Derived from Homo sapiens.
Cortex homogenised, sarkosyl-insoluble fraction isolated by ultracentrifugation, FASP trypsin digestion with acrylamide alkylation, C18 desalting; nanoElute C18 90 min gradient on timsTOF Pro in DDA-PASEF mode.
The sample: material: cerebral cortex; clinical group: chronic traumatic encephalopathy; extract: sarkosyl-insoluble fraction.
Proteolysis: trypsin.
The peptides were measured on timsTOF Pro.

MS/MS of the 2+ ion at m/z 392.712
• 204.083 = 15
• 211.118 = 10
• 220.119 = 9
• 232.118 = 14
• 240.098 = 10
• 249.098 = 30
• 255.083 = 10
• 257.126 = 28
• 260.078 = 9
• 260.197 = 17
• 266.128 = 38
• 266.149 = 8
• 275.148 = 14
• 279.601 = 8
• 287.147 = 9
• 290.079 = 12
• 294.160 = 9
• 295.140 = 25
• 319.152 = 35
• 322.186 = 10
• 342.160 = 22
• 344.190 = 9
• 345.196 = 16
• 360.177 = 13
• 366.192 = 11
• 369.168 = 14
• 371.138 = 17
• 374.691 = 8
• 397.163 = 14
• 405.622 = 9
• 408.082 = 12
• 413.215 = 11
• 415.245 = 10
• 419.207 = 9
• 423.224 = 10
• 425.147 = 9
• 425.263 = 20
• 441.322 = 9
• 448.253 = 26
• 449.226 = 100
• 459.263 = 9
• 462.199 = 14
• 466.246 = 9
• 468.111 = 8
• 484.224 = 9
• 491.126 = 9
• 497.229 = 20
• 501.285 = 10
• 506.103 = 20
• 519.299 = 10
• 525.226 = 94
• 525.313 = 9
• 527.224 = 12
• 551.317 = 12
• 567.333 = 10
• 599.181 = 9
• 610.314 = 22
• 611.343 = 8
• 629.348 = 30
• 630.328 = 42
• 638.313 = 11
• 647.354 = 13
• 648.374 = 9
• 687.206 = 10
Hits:
1) HQAGMLK | 0.95
Elemental formula: C33H57N11O9S
Matched intensity: 36%
Species: Homo sapiens
Precursor neutral mass: 783.409 Da
Stretches of unproven order: G4-M5
What each peak is: 249.098 (b2-NH3+) | 257.126 (int(QAG)) | 260.197 (y2+) | 266.128 (b2+) | 319.152 (b3-H2O+) | 448.253 (y4+) | 497.229 (a5+) | 519.299 (y5+) | 525.226 (b5+) | 610.314 (a6+) | 630.328 (y6-NH3+) | 638.313 (b6+) | 647.354 (y6+)